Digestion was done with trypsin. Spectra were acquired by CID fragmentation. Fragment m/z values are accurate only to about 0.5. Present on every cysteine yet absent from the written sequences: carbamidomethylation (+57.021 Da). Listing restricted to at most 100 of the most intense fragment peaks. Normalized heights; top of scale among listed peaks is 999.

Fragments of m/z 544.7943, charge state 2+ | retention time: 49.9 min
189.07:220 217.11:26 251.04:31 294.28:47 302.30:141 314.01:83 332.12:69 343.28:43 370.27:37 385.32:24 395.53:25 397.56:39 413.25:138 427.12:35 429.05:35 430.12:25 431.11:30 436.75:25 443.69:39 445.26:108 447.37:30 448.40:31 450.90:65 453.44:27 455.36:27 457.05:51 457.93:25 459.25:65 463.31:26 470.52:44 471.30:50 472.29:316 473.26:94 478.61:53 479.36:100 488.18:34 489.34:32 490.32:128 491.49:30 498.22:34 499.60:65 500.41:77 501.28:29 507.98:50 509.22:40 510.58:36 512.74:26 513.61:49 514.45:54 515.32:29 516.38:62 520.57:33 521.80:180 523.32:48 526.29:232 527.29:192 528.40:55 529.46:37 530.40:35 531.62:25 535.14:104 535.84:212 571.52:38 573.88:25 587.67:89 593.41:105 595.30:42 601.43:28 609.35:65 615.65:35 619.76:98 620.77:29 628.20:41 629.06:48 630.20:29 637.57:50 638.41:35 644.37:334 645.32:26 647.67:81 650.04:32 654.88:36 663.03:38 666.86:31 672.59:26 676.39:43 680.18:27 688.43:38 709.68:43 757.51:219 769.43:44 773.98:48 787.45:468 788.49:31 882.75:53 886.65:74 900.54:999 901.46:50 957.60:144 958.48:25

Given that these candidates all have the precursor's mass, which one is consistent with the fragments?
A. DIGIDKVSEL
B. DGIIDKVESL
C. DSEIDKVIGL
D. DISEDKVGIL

Option C: DSEIDKVIGL. Matches (b and y ions) = 5 for A, 5 for B, 15 for C and 9 for D.

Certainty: very strong
Annotated peaks:
y2: 189.07
y3: 302.30
y6: 644.37
y7: 757.51
y8: 886.65
b3: 332.12
b4: 445.26
b6: 688.43
b7: 787.45
b8: 900.54
b9: 957.60
b9(2+): 479.36
b7-H2O: 769.43
prec-H2O(2+): 535.84
y6 M+1: 645.32
b7 M+1: 788.49
b8 M+1: 901.46
b9 M+1: 958.48